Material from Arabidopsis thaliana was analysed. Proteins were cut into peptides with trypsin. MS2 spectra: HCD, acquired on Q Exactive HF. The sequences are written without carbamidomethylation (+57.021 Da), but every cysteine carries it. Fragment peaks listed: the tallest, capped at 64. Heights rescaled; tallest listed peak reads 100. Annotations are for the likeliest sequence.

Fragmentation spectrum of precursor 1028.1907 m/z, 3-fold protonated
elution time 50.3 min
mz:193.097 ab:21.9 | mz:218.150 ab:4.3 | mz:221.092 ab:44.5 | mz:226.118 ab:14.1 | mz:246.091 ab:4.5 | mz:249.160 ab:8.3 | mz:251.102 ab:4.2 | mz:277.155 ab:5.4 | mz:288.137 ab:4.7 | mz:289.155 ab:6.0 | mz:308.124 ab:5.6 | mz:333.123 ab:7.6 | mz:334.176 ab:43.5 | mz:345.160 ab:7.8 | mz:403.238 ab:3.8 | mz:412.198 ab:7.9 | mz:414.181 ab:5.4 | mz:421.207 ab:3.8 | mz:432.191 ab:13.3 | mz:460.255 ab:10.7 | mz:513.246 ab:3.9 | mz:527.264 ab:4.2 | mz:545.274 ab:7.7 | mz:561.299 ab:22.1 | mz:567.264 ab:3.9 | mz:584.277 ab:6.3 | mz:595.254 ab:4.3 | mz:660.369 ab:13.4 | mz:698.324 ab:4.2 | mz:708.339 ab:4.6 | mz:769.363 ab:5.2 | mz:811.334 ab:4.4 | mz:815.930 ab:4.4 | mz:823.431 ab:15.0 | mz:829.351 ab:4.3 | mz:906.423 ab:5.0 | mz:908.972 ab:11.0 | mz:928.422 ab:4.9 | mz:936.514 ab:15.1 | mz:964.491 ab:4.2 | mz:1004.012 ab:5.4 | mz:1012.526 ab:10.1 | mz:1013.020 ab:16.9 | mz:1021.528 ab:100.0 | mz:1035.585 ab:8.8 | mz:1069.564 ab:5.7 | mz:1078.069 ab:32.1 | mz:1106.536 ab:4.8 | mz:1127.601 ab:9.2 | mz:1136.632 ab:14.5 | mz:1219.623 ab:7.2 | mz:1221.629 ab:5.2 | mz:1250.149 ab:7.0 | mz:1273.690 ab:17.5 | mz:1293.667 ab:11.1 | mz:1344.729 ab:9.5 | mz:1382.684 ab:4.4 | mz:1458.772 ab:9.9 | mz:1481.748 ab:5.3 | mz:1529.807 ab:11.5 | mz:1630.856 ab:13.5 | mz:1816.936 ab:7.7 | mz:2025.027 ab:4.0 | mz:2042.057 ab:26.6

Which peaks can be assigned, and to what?
| m/z | ion |
|---|---|
| 218.150 | y2+ +AK |
| 460.255 | y5+ +GGQ |
| 561.299 | y6+ +T |
| 660.369 | y7+ +V |
| 823.431 | y8+ +Y |
| 936.514 | y9+ +L |
| 1035.585 | y10+ +V |
| 1136.632 | y11+ +T |
| 1273.690 | y12+ +H |
| 1344.729 | y13+ +A |
| 1458.772 | y14+ +N |
| 1529.807 | y15+ +A |
| 1630.856 | y16+ +T |
| 815.930 | y16++ |
| 1816.936 | y17+ +W |
| 908.972 | y17++ |
| 2042.057 | y19+ +PQ |
| 1021.528 | y19++ |
| 1078.069 | y20++ +L |
| 1127.601 | y21++ +V |
| 1221.629 | y23++ +GM |
| 1250.149 | y24++ +G |
| 1293.667 | y25++ +S |
| 221.092 | b2+ +GY |
| 334.176 | b3+ +L |
| 584.277 | b5+ +YS |
| 829.351 | b8+ +GGM |
| 928.422 | b9+ +V |
| 964.491 | y18-NH3++ |
| 2025.027 | y19-NH3+ |
| 1012.526 | y19-H2O++ |
| 1013.020 | y19-NH3++ |
| 1069.564 | y20-NH3++ |
| 193.097 | a2+ |
| 226.118 | PQ internal |
| 246.091 | GGM internal |
| 249.160 | YL-CO internal |
| 251.102 | YS internal |
| 277.155 | YL internal |
| 288.137 | WT internal |
| 308.124 | YSG internal |
| 333.123 | SGGM internal |
| 345.160 | GGMV internal |
| 412.198 | PQW internal |
| 421.207 | LYSG internal |
| 513.246 | PQWT internal |
| 698.324 | PQWTAN internal |

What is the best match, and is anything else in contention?
- GYLYSGGMVLPQWTANAHTVLYVTGGQAK (secure, 99%)

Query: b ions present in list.
b2, b3, b5, b8 and b9.

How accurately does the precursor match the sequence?
Theoretical m/z 1028.1867; mass error +3.9 ppm.

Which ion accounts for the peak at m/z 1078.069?
Ion y20++ is the peak at m/z 1078.069: the last 20 residues (LPQWTANAHTVLYVTGGQAK), charge 2+.

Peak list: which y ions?
y2, y5, y6, y7, y8, y9, y10, y11, y12, y13, y14, y15, y16, y17, y19, y20, y21, y23, y24 and y25.